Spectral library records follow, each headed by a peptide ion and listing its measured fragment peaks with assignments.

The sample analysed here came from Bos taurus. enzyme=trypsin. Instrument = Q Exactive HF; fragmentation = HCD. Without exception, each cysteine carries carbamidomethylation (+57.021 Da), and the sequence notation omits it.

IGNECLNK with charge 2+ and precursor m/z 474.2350
147.112 = 195 [y1],
171.113 = 177 [b2],
173.092 = 111,
173.128 = 463,
175.119 = 360,
199.180 = 176,
201.087 = 129,
201.123 = 792,
216.657 = 435,
225.124 = 142,
229.119 = 116,
231.114 = 163,
242.151 = 142,
261.156 = 149 [y2],
303.992 = 112,
315.203 = 280,
360.201 = 195,
364.690 = 114,
394.662 = 122,
408.204 = 293,
415.212 = 157,
448.711 = 131,
517.253 = 133,
534.270 = 173 [y4],
588.309 = 224,
590.325 = 169,
591.262 = 214,
663.315 = 135 [y5],
673.354 = 246,
705.352 = 999,
720.310 = 304,
721.313 = 401,
746.380 = 896,
748.361 = 240,
777.357 = 259 [y6],
816.382 = 219,
817.356 = 188 [y7-NH3],
833.406 = 122,
834.378 = 870 [y7],
847.429 = 375
Conf.: 0.99

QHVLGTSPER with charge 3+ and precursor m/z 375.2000
143.081 = 169,
147.077 = 152,
166.061 = 167,
171.076 = 144,
175.119 = 979 [y1],
183.113 = 168,
195.076 = 240,
201.111 = 426 [y3(2+)],
216.173 = 750,
216.199 = 516,
221.104 = 141,
223.107 = 250,
235.118 = 457,
248.114 = 202 [b2-H2O],
249.098 = 280 [b2-NH3],
261.138 = 170,
288.203 = 321,
303.973 = 181,
304.160 = 173 [y2],
307.164 = 222,
312.178 = 217,
327.190 = 622,
343.182 = 203,
348.167 = 231 [b3-NH3],
357.066 = 551,
359.067 = 201,
360.710 = 170,
365.189 = 379 [b3],
370.199 = 304,
385.254 = 360,
401.214 = 999 [y3],
416.230 = 180,
459.244 = 285,
488.245 = 228 [y4],
516.315 = 619,
521.265 = 161,
524.211 = 144,
542.283 = 199,
589.286 = 156 [y5],
653.373 = 329
Conf.: 0.99

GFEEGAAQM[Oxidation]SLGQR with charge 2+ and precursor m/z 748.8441
175.119 = 203 [y1],
177.102 = 909 [a2],
179.008 = 209,
205.098 = 568 [b2],
213.087 = 205,
221.128 = 972,
249.124 = 304,
259.094 = 212 [internal EE],
277.085 = 257,
303.977 = 741,
334.142 = 208 [b3],
360.199 = 724 [y3],
390.211 = 349,
488.147 = 434,
489.143 = 239,
553.273 = 329,
560.313 = 345 [y5],
631.224 = 213,
642.809 = 207,
657.320 = 232,
680.305 = 397,
690.164 = 311,
700.337 = 335,
707.346 = 695 [y6],
771.412 = 385 [y7-CH4SO],
784.355 = 218,
835.408 = 664 [y7],
842.451 = 362 [y8-CH4SO],
848.373 = 287,
849.377 = 369,
855.415 = 267,
906.442 = 999 [y8],
970.502 = 614 [y10-CH4SO],
977.492 = 385 [y9],
1026.551 = 237,
1034.502 = 903 [y10],
1036.471 = 524,
1155.536 = 274,
1163.549 = 636 [y11],
1219.521 = 322
Conf.: 0.99

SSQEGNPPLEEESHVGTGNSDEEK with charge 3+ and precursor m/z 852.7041
147.113 = 25 [y1],
216.099 = 27 [internal SQ],
216.385 = 223,
258.109 = 64 [internal QE],
276.155 = 30 [y2],
303.129 = 40 [b3],
303.971 = 29,
405.193 = 25 [y3],
432.172 = 68 [b4],
551.180 = 29,
567.215 = 25,
568.203 = 59,
569.191 = 26,
585.229 = 39 [b6-H2O],
586.215 = 61 [b6-NH3],
603.236 = 66 [b6],
651.959 = 74,
676.333 = 28,
759.311 = 41 [y14(2+)],
772.340 = 39,
788.436 = 51,
788.681 = 31,
840.374 = 24,
847.369 = 32,
875.423 = 43,
904.384 = 59,
919.418 = 32,
928.917 = 165 [y17(2+)],
936.390 = 104 [y9],
968.435 = 81 [y18-H2O(2+)],
977.438 = 999 [y18(2+)],
1034.460 = 53 [y19(2+)],
1035.464 = 72 [y10],
1062.965 = 148 [y20(2+)],
1075.509 = 31,
1118.977 = 36 [y21-NH3(2+)],
1127.511 = 31 [y21(2+)],
1127.993 = 61,
1259.555 = 32 [y12],
2453.629 = 24
Conf.: 0.99